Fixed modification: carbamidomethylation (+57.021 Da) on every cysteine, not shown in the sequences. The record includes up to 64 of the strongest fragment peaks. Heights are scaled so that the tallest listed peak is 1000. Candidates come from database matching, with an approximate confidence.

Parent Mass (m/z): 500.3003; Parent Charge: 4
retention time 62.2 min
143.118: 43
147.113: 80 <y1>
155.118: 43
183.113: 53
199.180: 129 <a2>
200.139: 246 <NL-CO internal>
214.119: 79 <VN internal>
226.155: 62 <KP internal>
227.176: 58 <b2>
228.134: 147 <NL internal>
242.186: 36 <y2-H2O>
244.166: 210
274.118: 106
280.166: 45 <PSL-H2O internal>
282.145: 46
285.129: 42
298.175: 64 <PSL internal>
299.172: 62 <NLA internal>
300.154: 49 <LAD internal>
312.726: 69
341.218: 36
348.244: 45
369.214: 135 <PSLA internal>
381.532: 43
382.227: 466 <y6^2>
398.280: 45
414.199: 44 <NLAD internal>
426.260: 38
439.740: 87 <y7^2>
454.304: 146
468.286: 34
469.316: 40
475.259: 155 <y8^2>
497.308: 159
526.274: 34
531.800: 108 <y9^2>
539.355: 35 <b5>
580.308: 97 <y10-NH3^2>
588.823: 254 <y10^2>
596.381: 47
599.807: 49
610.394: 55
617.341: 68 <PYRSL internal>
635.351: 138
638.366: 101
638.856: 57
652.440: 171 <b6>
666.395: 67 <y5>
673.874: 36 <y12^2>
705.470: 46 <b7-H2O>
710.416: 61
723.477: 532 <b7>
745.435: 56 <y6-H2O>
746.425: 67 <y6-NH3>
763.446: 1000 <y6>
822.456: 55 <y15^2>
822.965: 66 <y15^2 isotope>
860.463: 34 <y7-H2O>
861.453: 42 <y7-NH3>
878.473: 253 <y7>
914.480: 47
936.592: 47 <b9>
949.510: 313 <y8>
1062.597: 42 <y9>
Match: LLKPSLAVNLADPYRSLK
Confidence: 99%
Mods: none; Monoisotopic mass: 1997.1673 Da; Precursor error: +2.4 ppm; Cleavages seen: 12 of 17; Protein's organism: Homo sapiens; Precursor neutral mass: 1997.172 Da; Residues the ladder does not order: P4-S5, Y14-L17

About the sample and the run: Derived from Homo sapiens. The proteins underwent trypsin digestion. The data were collected using HCD fragmentation.